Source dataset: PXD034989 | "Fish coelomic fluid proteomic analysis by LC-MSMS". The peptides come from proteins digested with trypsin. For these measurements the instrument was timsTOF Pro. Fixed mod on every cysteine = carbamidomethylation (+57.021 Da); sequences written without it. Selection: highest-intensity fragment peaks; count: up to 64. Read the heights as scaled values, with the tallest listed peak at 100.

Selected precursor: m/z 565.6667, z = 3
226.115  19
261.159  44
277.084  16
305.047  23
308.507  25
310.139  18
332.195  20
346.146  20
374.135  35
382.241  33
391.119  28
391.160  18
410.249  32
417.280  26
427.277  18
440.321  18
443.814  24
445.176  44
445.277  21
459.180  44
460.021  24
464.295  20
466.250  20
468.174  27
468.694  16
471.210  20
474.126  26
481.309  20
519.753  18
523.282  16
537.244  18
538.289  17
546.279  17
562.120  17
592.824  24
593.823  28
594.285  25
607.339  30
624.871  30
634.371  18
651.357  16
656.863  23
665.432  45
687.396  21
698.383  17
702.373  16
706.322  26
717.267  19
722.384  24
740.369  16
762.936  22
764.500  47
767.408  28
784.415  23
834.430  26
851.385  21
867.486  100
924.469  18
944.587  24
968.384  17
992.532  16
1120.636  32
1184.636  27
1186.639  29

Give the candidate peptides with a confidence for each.
VAIVKPGVPM(ox)EIALNK
Confidence: 99%

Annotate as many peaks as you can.
y2 = 261.159 | y4 = 445.277 | y8++ = 466.250 | y11++ = 592.824 | y12-CH4SO++ = 624.871 | y12++ = 656.863 | b7 = 665.432 | y6 = 687.396 | y14++ = 762.936 | b8 = 764.500 | y7 = 834.430 | y8-CH4SO = 867.486 | b10-CH4SO = 944.587 | y11-CH4SO = 1120.636 | y11 = 1184.636